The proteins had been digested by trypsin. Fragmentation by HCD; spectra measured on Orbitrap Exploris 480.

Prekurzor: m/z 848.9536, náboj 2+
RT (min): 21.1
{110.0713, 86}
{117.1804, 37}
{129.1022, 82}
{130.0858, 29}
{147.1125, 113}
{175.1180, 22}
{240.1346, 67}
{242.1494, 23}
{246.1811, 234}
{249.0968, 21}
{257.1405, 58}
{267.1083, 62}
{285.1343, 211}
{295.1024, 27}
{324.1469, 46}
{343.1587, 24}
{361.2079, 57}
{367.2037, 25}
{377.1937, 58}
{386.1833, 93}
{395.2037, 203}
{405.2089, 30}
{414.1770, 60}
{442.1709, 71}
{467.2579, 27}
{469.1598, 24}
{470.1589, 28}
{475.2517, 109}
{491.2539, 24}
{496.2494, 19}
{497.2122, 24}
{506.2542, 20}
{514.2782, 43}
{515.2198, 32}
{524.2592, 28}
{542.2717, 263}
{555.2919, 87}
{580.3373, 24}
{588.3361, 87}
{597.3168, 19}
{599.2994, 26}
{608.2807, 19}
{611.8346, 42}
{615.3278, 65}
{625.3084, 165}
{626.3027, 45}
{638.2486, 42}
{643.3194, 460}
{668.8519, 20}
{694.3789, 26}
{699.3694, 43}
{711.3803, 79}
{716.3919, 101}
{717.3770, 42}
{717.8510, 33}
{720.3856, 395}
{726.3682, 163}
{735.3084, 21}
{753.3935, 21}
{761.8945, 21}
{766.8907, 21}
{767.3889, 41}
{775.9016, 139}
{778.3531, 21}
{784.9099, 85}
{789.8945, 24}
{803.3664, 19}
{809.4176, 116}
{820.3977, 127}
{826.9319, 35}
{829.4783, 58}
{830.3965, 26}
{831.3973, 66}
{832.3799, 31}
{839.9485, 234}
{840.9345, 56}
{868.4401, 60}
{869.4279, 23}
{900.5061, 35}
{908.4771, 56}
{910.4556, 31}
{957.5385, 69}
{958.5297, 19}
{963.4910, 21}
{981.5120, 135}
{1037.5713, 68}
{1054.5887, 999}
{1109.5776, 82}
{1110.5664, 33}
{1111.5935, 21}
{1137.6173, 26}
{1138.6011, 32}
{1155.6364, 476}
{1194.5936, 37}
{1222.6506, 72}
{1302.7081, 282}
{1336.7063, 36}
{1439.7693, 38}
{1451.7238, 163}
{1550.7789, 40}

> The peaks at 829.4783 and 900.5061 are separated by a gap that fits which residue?
The step is 71.0278; alanine (A) has residue mass 71.0371 and matches it.

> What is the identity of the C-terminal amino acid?
The residue is lysine (K).

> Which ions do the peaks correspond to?
147.1125 (y(1)), 246.1811 (y(2)), 361.2079 (y(3)), 475.2517 (y(4)), 588.3361 (y(5)), 716.3919 (y(6)), 829.4783 (y(7)), 900.5061 (y(8)), 957.5385 (y(9)), 1054.5887 (y(10)), 1155.6364 (y(11)), 1302.7081 (y(12)), 1439.7693 (y(13)), 720.3856 (y(13)^2), 784.9099 (y(14)^2), 395.2037 (b(3)), 542.2717 (b(4)), 643.3194 (b(5)), 868.4401 (b(8)), 981.5120 (b(9)), 491.2539 (b(9)^2), 1109.5776 (b(10)), 555.2919 (b(10)^2), 1222.6506 (b(11)), 611.8346 (b(11)^2), 1336.7063 (b(12)), 668.8519 (b(12)^2), 1451.7238 (b(13)), 726.3682 (b(13)^2), 1550.7789 (b(14)), 775.9016 (b(14)^2), 129.1022 (y(1)-18), 130.0858 (y(1)-17), 699.3694 (y(6)-17), 1037.5713 (y(10)-17), 1137.6173 (y(11)-18), 1138.6011 (y(11)-17), 711.3803 (y(13)-18^2), 240.1346 (b(2)-18), 377.1937 (b(3)-18), 524.2592 (b(4)-18), 625.3084 (b(5)-18), 626.3027 (b(5)-17), 963.4910 (b(9)-18), 717.8510 (b(13)-17^2), 766.8907 (b(14)-18^2), 767.3889 (b(14)-17^2), 367.2037 (a(3)), 514.2782 (a(4)), 615.3278 (a(5)), 839.9485 (prec-18^2), 242.1494 (int IQ), 249.0968 (int EH-18), 257.1405 (int HF-28), 267.1083 (int EH), 285.1343 (int HF), 343.1587 (int LND), 386.1833 (int HFT), 414.1770 (int EHF), 467.2579 (int PGAIQ), 110.0713 (immonium H)

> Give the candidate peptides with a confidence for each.
KEHFTPGAIQLNDVK (0.99)

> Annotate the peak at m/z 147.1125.
m/z 147.1125 represents y(1), namely the last residue (K), charge 1+.

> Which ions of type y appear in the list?
y1, y2, y3, y4, y5, y6, y7, y8, y9, y10, y11, y12, y13 and y14.

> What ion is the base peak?
Identity of m/z 1054.5887: y(10) - the last 10 residues (PGAIQLNDVK), charge 1+.

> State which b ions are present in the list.
b3, b4, b5, b8, b9, b10, b11, b12, b13 and b14.